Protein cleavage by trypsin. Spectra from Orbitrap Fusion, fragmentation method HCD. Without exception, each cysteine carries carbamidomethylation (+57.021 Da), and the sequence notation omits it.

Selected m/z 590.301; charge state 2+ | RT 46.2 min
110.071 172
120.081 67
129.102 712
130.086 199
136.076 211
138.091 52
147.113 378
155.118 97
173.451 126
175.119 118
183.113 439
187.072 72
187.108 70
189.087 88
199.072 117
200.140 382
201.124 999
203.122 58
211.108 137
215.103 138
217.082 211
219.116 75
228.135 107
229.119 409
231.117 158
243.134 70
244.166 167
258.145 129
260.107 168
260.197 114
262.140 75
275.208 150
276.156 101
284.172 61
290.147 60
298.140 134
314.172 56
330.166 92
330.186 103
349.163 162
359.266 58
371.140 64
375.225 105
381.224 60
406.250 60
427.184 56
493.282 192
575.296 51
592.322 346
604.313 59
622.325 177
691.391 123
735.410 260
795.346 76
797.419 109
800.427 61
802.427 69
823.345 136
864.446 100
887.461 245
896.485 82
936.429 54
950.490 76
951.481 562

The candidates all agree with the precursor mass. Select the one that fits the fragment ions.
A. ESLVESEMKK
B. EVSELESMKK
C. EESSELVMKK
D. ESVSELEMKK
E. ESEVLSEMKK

Result: B, EVSELESMKK. In terms of matched b and y ions, the counts are 6 for A, 9 for B, 3 for C, 5 for D and 6 for E.

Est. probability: 0.99
Ions assigned:
129.10: y1-H2O
130.09: y1-NH3
147.11: y1
201.12: a2
211.11: b2-H2O
229.12: b2
275.21: y2
298.14: b3-H2O
330.17: internal SEL
406.25: y3
427.18: b4-H2O
493.28: y4
604.31: y5-H2O
622.33: y5
735.41: y6
864.45: y7
951.48: y8